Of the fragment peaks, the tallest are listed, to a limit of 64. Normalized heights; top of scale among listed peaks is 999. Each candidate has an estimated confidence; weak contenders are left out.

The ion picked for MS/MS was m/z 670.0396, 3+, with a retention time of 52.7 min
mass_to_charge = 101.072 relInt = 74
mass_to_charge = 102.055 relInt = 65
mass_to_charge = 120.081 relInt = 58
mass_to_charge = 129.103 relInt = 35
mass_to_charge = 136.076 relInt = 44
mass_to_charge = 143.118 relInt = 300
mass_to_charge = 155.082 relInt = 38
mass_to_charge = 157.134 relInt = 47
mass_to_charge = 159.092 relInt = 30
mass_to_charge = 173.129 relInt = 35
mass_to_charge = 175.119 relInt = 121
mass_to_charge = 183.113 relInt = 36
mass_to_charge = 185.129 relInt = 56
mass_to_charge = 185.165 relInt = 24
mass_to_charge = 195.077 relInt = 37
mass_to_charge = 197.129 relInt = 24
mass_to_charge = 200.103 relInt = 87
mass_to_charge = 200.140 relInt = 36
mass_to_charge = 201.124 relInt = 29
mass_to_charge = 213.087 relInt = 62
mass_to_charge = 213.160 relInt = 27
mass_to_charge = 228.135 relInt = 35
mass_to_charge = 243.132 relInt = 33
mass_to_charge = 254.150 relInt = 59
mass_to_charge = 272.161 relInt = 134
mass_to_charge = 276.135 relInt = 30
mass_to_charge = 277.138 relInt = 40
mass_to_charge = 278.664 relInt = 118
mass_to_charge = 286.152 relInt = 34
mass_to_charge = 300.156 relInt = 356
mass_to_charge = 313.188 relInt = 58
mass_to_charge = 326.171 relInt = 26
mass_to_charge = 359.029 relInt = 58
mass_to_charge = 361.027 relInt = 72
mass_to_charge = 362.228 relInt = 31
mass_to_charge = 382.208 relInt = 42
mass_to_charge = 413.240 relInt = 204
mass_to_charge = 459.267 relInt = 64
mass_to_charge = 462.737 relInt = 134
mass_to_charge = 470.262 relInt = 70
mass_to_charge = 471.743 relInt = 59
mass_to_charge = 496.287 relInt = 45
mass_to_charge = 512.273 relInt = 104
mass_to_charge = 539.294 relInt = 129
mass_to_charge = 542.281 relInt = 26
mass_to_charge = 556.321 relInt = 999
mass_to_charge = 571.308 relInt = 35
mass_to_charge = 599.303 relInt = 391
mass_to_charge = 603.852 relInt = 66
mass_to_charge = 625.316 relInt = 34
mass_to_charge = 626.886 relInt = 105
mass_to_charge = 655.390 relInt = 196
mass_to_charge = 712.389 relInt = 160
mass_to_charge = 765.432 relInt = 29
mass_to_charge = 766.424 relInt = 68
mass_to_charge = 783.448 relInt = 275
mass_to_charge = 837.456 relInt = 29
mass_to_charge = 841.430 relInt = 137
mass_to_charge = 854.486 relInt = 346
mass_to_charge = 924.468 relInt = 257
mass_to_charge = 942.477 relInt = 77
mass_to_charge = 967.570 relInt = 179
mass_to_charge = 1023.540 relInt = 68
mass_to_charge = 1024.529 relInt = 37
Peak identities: {"y1 +R": 175.119, "y4 +GVQ": 459.267, "y5 +P": 556.321, "y5^2+": 278.664, "y6 +V": 655.390, "y7 +Q": 783.448, "y8 +A": 854.486, "y9 +L": 967.570, "b2 +[+57.0215]-IE": 300.156, "b3 +L": 413.240, "b4 +G": 470.262, "b5 +E": 599.303, "b6 +I": 712.389, "b7 +E": 841.430, "b8 +T": 942.477, "y2-NH3": 286.152, "y5-NH3": 539.294, "y7-NH3": 766.424, "y8-NH3": 837.456, "b8-H2O": 924.468, "b9-H2O": 1023.540, "a1": 143.118, "a2": 272.161, "a5": 571.308, "internal-PG": 155.082, "internal-LA-CO": 157.134, "internal-TV-CO": 173.129, "internal-TV-H2O": 183.113, "internal-LA": 185.129, "internal-VL-CO": 185.165, "internal-VP": 197.129, "internal-AQ": 200.103, "internal-QV-CO": 200.140, "internal-TV": 201.124, "internal-VL": 213.160, "internal-QV": 228.135, "internal-EL": 243.132, "internal-VPG": 254.150, "internal-LAQ": 313.188, "internal-QVPG": 382.208, "immonium Q": 101.072, "immonium E": 102.055}
Top candidate: [+57.0215]-IELGEIETVLAQVPGVQR (medium)
Neutral mass: 2007.097 Da

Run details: Organism(s): Methylomonas sp. Sample conditions: strain: DH-1; material: cells; medium: nitrate mineral salts medium with 20% methane. Digestion protease: trypsin. Run on Q Exactive Plus, fragmented with HCD.